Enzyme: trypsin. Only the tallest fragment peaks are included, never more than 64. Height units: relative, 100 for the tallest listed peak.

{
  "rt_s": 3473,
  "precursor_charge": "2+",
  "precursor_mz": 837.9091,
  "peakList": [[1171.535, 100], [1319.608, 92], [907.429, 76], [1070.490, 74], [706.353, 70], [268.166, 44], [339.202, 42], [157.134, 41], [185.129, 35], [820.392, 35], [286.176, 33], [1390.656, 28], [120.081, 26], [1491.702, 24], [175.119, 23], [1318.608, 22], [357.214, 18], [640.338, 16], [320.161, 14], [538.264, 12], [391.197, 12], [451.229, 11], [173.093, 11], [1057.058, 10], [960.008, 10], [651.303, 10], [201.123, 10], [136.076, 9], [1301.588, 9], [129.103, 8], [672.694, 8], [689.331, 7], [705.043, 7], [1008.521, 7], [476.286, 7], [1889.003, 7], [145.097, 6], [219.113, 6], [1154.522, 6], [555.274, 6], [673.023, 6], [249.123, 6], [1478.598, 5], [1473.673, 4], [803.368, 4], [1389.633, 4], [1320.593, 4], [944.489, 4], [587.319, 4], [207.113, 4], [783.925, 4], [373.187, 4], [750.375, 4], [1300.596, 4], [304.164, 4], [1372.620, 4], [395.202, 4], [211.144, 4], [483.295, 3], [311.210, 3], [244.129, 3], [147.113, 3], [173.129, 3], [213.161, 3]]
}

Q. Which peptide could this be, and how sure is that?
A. AITAFTYSNPASFER, firm

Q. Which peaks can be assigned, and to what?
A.
mz,ion
120.081,immonium F
136.076,immonium Y
145.097,int. TA-CO
157.134,a2+
173.093,int. TA
175.119,y1+
185.129,b2+
219.113,int. AF
249.123,int. FT
268.166,b3-H2O+
286.176,b3+
304.164,y2+
320.161,int. TAF
339.202,b4-H2O+
357.214,b4+
451.229,y3+
538.264,y4+
587.319,b6-H2O+
689.331,y6-NH3+
706.353,y6+
803.368,y7-NH3+
820.392,y7+
907.429,y8+
1070.490,y9+
1154.522,y10-NH3+
1171.535,y10+
1300.596,y11-H2O+
1301.588,y11-NH3+
1318.608,y11+
1372.620,y12-NH3+
1389.633,y12+
1473.673,y13-NH3+

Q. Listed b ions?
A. b2, b3 and b4.

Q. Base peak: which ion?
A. The signal at m/z 1171.535 corresponds to y10+, namely the last 10 residues (TYSNPASFER), charge 1+.

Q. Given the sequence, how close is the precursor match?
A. Against the calculated m/z of 837.9097, the error is -0.8 ppm.